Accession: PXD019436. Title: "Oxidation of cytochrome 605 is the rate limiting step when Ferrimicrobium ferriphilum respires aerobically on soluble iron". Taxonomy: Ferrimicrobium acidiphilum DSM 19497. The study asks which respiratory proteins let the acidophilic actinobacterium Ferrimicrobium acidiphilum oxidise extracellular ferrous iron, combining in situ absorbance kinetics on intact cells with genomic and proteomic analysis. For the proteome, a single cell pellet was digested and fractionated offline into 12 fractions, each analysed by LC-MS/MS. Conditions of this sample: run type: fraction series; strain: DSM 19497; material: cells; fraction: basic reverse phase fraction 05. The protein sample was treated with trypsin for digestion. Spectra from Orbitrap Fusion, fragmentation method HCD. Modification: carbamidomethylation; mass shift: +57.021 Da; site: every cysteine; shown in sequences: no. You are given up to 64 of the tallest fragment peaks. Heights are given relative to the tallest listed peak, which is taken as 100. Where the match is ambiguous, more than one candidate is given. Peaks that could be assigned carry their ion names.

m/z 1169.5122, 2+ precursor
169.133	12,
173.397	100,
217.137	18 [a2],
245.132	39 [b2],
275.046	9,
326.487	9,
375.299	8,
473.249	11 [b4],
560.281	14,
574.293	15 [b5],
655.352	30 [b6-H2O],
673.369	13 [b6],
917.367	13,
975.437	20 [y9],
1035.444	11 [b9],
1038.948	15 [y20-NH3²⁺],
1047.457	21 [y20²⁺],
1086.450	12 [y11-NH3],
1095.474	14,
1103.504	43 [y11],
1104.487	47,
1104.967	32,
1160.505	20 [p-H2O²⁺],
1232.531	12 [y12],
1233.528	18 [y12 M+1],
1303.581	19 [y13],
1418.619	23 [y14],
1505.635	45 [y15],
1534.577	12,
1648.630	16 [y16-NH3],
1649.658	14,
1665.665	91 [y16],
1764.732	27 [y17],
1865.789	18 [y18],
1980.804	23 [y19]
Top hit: LMIDTVCSDAEGAHTSETSSNL
Certainty: 99%
Formula: C93H152N26O40S2
Calculated mass: 2337.0101 Da
Error: -0.1 ppm
Cleavages seen: 11 of 21
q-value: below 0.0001
Source protein: Glutamine synthetase (glnII, A0A0D8FUH5)
Position in protein: 322-343
Species: Ferrimicrobium acidiphilum
Observed mass: 2337.010 Da
Specificity: one end was not made by the enzyme